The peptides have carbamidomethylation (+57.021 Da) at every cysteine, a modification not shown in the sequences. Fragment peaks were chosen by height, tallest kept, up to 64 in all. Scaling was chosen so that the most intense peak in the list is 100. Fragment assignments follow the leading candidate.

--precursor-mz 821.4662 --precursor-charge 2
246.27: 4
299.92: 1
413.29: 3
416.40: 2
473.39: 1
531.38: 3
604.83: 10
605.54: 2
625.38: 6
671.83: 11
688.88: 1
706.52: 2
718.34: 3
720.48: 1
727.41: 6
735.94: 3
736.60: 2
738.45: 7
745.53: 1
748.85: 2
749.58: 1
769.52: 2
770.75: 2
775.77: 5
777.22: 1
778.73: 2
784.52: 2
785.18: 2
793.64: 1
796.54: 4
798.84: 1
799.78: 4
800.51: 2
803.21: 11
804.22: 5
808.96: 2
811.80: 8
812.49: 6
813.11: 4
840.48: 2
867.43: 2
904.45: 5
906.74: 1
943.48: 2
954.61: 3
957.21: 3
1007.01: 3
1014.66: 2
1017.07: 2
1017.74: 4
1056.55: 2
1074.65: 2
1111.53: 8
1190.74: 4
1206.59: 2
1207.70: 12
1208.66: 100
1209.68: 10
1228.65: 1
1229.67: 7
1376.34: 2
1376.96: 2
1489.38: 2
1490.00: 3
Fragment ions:
413.29 y3
531.38 b5
604.83 y10++
625.38 y5
671.83 y11++
727.41 y12-H2O++
738.45 y6
812.49 prec-H2O++
867.43 y7
904.45 b8
1017.74 b9
1111.53 y9
1190.74 y10-H2O
1208.66 y10
1209.68 y10 isotope
1229.67 b11
1490.00 b13
ID: GIEK(+6.02)PPFELPDFIK(+6.02)
Confidence: very strong
Mods: a heavy SILAC label on K4 and a heavy SILAC label on K14 | Molecular formula: C67[13C]12H120N16O21 | Calculated monoisotopic mass: 1640.9217 Da | Intensity explained: 61% | Bonds covered: 8 of 13 | From protein: Splicing factor 3B subunit 2 (Sf3b2, Q3UJB0) | Position in protein: 499-512 | Taxon: Mus musculus | Order not shown by the fragments: G1-E3, P6-F7, P10-D11, F12-I13

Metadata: The sample is from Mus musculus. Recorded for this sample: strain: TtT/GF; material: cultured cells; silac mix: vehicle (light) and SB431542 TGFβ receptor I inhibitor (heavy); fraction: fraction 4. The proteins were cleaved with trypsin. Source instrument: LTQ Orbitrap. Fragment masses are of low resolution, good to about 0.5 m/z.